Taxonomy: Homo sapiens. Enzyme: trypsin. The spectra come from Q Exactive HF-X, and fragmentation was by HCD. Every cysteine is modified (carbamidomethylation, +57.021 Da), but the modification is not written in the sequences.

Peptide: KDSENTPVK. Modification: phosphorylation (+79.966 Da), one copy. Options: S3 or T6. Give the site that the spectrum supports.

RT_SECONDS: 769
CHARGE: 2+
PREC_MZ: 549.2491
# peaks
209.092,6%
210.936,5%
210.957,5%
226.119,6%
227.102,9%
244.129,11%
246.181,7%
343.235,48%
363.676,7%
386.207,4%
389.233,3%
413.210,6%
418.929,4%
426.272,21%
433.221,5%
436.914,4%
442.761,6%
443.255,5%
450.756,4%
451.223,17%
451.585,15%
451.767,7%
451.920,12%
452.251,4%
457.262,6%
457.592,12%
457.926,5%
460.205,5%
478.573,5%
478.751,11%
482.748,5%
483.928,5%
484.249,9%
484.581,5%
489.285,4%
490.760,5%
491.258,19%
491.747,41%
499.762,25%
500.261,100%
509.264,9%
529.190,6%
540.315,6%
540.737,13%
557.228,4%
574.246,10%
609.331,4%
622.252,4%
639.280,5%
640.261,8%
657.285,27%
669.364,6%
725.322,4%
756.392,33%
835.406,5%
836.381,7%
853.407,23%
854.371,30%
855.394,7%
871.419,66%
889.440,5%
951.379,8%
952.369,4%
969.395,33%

The modification is on T6: KDSENT(+79.97)PVK. Modification at T6 explains b(4) at 460.205 and b(5) at 574.246; modification at S3 does not.

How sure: almost certain, 99%
Matched peaks:
  246.181 y(2)
  343.235 y(3)
  854.371 y(7)
  969.395 y(8)
  244.129 b(2)
  460.205 b(4)
  574.246 b(5)
  951.379 b(8)
  426.272 y(4)-H3PO4
  540.315 y(5)-H3PO4
  669.364 y(6)-H3PO4
  756.392 y(7)-H3PO4
  871.419 y(8)-H3PO4
  952.369 y(8)-NH3
  226.119 b(2)-H2O
  227.102 b(2)-NH3
  657.285 b(6)-H3PO4
  853.407 b(8)-H3PO4
  500.261 precursor-H3PO4^2
  540.737 precursor-NH3^2